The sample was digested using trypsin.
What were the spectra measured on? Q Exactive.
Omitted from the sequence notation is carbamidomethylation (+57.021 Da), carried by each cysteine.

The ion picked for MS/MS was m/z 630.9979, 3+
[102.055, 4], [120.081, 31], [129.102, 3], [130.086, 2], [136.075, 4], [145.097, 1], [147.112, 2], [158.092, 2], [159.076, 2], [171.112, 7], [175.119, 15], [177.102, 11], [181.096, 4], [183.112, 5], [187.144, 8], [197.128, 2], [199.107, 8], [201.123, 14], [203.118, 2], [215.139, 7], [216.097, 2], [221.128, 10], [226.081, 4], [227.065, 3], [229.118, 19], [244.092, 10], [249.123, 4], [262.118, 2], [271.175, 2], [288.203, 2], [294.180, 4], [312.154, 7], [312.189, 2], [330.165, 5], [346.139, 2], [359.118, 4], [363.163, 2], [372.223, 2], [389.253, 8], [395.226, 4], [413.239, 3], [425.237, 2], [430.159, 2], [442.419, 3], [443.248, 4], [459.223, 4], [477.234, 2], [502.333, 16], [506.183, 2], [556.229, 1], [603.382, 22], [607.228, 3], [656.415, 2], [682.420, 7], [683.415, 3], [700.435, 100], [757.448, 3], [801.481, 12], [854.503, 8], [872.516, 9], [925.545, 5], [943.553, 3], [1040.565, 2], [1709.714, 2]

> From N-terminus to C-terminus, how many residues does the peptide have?
The peptide is 17 residues long.

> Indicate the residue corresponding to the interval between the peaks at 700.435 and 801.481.
That is a gap of 101.046, so it matches threonine (T) (residue mass 101.048).

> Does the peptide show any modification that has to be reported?
No.

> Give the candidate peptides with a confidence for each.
{"IDITFNEDAATPTLTIR": "90%", "IDTIFNEDAATPTLTIR": "5%"}
Two adjacent residues could be the other way round.

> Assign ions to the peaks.
y1 175.119
y2 288.203
y3 389.253
y4 502.333
y5 603.382
y6 700.435
y7 801.481
y8 872.516
y9 943.553
b2 229.118
b4 443.248
y1-NH3 158.092
y2-NH3 271.175
y3-NH3 372.223
y6-H2O 682.420
y8-H2O 854.503
y9-H2O 925.545
y10-H2O 1040.565
b4-H2O 425.237
a2 201.123
int(TP-CO) 171.112
int(TP-H2O) 181.096
int(IT-CO) 187.144
int(IT-H2O) 197.128
int(TP) 199.107
int(IT) 215.139
int(NE-CO) 216.097
int(TF-CO) 221.128
int(NE-H2O) 226.081
int(NE) 244.092
int(TF) 249.123
int(FN) 262.118
int(PTL-H2O) 294.180
int(DIT-H2O) 312.154
int(PTL) 312.189
int(DIT) 330.165
int(NED) 359.118
int(TFN) 363.163
int(TPTL) 413.239
int(NEDA) 430.159
int(DITF) 477.234
int(FNED) 506.183
imm. E 102.055
imm. F 120.081

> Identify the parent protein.
Chaperone protein HtpG (htpG, A0AA87NRT2, Treponema medium), residues 62 to 78.

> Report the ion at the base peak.
The ion y6 accounts for m/z 700.435: the last 6 residues (PTLTIR), charge 1+.

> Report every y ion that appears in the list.
y1, y2, y3, y4, y5, y6, y7, y8 and y9.